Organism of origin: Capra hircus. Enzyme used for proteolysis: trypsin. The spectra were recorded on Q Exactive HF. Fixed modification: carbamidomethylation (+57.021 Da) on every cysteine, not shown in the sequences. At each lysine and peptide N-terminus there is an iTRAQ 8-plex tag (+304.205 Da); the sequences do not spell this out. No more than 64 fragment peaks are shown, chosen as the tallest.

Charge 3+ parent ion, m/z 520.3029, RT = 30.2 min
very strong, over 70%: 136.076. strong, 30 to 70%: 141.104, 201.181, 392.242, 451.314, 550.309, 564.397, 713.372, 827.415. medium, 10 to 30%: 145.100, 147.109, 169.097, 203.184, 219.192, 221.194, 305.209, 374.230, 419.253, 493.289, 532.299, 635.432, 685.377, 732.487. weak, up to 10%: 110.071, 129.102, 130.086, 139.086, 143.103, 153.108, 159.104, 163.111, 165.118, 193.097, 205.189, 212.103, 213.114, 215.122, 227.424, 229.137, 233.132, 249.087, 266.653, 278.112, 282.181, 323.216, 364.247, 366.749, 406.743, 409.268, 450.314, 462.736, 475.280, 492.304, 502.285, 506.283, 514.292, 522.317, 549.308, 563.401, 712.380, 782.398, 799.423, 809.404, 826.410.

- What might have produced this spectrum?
  STGYNPALK
Match confidence: 0.99
Close rivals: n/a

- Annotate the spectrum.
  136.076 Y immonium | 169.097 internal PA | 212.103 internal NP | 278.112 internal YN | 282.181 internal PAL | 305.209 cleaved tag | 364.247 a(1) | 366.749 y(4)^2 | 392.242 b(1) | 451.314 y(1) | 475.280 b(2)-H2O | 493.289 b(2) | 522.317 a(3) | 532.299 b(3)-H2O | 550.309 b(3) | 564.397 y(2) | 635.432 y(3) | 685.377 a(4) | 713.372 b(4) | 732.487 y(4) | 799.423 a(5) | 809.404 b(5)-H2O | 827.415 b(5)

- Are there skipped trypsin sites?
  None.

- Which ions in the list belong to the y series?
  y1, y2, y3 and y4.

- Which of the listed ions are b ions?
  b1, b2, b3, b4 and b5.

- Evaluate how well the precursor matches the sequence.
  That is an error of -6.9 ppm, since the calculated m/z is 520.3065.